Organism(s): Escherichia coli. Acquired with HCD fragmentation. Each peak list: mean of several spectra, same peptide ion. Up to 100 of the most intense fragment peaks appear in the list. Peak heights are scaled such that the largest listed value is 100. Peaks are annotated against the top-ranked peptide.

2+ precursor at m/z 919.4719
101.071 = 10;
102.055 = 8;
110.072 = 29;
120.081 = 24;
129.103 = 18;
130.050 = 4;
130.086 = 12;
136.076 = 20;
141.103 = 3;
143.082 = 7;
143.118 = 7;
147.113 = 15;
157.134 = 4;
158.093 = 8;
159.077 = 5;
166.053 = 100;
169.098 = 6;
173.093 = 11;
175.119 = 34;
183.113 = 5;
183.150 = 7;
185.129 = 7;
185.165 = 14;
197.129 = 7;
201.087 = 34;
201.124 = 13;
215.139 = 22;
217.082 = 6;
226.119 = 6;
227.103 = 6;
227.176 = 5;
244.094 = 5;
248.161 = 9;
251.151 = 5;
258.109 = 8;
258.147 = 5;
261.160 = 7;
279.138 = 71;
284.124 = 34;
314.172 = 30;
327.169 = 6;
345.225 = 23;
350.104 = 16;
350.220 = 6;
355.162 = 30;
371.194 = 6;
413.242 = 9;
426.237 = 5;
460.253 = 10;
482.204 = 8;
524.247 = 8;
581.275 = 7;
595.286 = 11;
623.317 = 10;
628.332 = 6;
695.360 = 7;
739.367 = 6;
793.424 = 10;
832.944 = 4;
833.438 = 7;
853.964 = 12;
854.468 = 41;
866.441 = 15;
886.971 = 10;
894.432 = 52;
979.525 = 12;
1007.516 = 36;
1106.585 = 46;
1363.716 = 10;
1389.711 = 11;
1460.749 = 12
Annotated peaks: 166.053 = y1, 279.138 = y2, 201.087 = b2, 314.172 = b3, 413.242 = b4, 628.332 = b7, 894.432 = b9, 1007.516 = b10, 1106.585 = b11, 1389.711 = b14, 695.360 = b14++, 1460.749 = b15, 215.139 = y2-CH4SO, 739.367 = b8-H2O, 173.093 = a2, 866.441 = a9, 979.525 = a10, 141.103 = internal PA-CO, 169.098 = internal PA, 197.129 = internal VP, 217.082 = internal SE, 251.151 = internal HI, 258.109 = internal ADA, 284.124 = internal PAD, 350.220 = internal HIV, 355.162 = internal PADA, 102.055 = imm(E), 110.072 = imm(H)
Suggested sequence: AEIVAGSEHIVPADAVIM[+15.9949] (99%)
PTMs: oxidation on M18 | Theoretical neutral mass: 1836.9292 Da | Explained intensity: 58% | Protein: Glutamate synthase [NADPH] small chain (gltD, P09832) | Taxon: Escherichia coli